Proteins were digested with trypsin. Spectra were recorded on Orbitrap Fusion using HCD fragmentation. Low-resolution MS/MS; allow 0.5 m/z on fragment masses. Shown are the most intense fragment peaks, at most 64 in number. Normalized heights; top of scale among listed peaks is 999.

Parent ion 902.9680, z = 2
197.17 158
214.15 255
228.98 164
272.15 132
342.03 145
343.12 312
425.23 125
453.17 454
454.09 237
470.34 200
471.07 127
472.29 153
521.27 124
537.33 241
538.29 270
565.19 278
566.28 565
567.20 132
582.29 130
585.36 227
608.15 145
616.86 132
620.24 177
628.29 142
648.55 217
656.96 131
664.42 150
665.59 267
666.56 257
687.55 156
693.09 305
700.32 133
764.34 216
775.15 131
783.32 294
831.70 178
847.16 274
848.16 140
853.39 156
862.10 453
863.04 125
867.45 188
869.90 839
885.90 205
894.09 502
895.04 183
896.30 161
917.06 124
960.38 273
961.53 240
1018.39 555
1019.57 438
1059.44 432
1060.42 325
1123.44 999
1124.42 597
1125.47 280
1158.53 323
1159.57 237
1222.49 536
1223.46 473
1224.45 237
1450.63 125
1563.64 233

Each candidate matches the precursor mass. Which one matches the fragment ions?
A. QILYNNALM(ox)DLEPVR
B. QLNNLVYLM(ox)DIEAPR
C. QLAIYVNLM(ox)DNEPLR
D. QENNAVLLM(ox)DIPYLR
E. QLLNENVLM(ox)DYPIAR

QLNNLVYLM(ox)DIEAPR (B). For the b and y ions, the match counts are 3 for A, 11 for B, 2 for C, 0 for D and 2 for E.

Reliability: almost certain
Ion assignments:
mz,ion
214.15,a2
272.15,y2
343.12,y3
453.17,b4-NH3
472.29,y4
565.19,b5-H2O
566.28,b5-NH3
585.36,y5
664.42,b6-H2O
700.32,y6
847.16,y7
848.16,y7 isotope
894.09,precursor-H2O++
960.38,y8
1123.44,y9
1124.42,y9 isotope
1222.49,y10
1223.46,y10 isotope
1563.64,y13